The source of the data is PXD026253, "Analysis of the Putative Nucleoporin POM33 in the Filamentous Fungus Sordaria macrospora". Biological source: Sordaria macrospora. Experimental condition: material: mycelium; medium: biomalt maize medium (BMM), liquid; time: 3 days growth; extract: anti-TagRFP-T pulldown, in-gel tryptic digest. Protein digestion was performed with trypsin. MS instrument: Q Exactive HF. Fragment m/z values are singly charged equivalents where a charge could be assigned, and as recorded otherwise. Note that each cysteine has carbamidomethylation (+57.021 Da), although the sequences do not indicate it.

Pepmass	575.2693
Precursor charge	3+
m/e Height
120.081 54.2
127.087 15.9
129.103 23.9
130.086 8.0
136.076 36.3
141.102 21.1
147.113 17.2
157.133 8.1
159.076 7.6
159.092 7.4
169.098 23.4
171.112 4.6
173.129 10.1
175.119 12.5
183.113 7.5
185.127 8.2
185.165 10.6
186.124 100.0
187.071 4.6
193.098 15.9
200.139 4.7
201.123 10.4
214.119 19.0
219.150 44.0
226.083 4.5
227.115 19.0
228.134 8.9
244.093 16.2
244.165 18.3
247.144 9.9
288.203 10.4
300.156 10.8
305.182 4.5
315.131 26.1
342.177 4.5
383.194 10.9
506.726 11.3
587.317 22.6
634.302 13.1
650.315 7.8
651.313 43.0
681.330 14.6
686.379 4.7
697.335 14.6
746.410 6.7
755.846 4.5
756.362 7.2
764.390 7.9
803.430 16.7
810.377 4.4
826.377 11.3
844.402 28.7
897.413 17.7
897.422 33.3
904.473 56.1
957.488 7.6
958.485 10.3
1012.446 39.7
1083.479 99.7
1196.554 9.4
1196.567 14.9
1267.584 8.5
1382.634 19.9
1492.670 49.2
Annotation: 186.12 -> a2; 1083.48 -> y10; 1492.67 -> y14-H2O; 1012.45 -> y9; 315.13 -> int(QDA); 1382.63 -> y13; 227.12 -> y2; 214.12 -> b2; 897.41 -> y8; 1196.57 -> y11; 697.34 -> y6; 634.30 -> y12 2+; 506.73 -> y9 2+; 826.38 -> y7; 300.16 -> int(DAI); 1267.58 -> y12; 755.85 -> y14 2+; 342.18 -> b3
Possible sequences: {"NVQDAIADAEQRGEHA": "99%"}
Mods: none
Chemical formula: C69H110N24O28
Precursor error: -3.5 ppm
Intensity explained: 40%
Bonds covered: 10 of 15
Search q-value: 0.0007
Organism: Homo sapiens
Specificity: one end was not made by the enzyme